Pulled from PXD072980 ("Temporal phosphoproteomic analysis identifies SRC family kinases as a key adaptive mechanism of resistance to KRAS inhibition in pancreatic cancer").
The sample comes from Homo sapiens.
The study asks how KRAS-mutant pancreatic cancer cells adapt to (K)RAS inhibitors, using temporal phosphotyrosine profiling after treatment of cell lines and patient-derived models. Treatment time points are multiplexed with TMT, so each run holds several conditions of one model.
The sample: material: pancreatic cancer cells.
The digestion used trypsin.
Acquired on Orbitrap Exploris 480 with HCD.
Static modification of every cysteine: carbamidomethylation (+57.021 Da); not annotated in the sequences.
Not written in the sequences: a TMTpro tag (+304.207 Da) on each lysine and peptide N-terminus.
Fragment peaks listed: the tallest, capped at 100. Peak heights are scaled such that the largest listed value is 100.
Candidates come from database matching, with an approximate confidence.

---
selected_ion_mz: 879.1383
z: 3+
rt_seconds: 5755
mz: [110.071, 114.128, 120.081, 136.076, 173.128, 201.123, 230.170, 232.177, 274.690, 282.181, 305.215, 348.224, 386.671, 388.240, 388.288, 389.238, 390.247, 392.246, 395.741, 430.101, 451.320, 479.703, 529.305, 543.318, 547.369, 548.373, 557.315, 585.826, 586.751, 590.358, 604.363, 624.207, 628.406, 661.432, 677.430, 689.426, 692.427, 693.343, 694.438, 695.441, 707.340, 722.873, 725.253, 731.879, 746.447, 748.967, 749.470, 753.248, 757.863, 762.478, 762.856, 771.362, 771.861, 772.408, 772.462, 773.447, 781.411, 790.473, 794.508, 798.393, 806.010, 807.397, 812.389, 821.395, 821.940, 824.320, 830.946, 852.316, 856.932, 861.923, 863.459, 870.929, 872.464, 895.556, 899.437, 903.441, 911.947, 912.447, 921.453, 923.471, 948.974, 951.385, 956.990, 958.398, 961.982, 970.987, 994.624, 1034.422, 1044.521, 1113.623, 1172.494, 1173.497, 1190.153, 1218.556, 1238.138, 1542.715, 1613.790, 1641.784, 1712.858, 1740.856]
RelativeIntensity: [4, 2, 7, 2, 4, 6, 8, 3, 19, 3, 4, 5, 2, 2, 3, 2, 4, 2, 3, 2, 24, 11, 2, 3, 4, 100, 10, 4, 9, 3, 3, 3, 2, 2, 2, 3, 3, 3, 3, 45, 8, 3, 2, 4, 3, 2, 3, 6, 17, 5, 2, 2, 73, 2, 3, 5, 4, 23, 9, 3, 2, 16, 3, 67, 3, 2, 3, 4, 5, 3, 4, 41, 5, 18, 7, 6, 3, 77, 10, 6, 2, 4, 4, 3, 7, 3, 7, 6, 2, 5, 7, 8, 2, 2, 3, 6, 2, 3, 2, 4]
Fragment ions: y1 (451.320), y2 (548.373), y2^2 (274.690), y3 (695.441), y3^2 (348.224), y4 (794.508), y5 (895.556), y6 (994.624), y13^2 (923.471), b2 (590.358), b3 (689.426), b4 (790.473), b4^2 (395.741), b7 (1113.623), b7^2 (557.315), b8^2 (585.826), b9^2 (707.340), b10 (1542.715), b10^2 (771.861), b11 (1641.784), b11^2 (821.395), b12 (1740.856), b12^2 (870.929), b13^2 (921.453), b14^2 (970.987), b15^2 (1044.521), y3-H2O (677.430), b4-H2O (772.462), b4-NH3 (773.447), b10-H2O^2 (762.856), b11-H2O^2 (812.389), b12-H2O^2 (861.923), b13-H2O^2 (912.447), b14-H2O^2 (961.982), a3 (661.432), a4 (762.478), a11 (1613.790), a12 (1712.858), int VT-CO (173.128), int VT (201.123), int EGY[Phospho] (430.101), int PPEGY[Phospho] (624.207), int PPEGY[Phospho]E (753.248), imm F (120.081), imm Y (136.076), tag ion (305.215)
Proposed peptides:
#1 ERVTPPEGY[Phospho]EVVTVFPK: almost certain
Mods: phosphorylation on Y9
Formula: C106[13C]14H190N23[15N]4O36P
Calculated mass: 2634.3956 Da
Precursor error: -0.9 ppm
Organism: Homo sapiens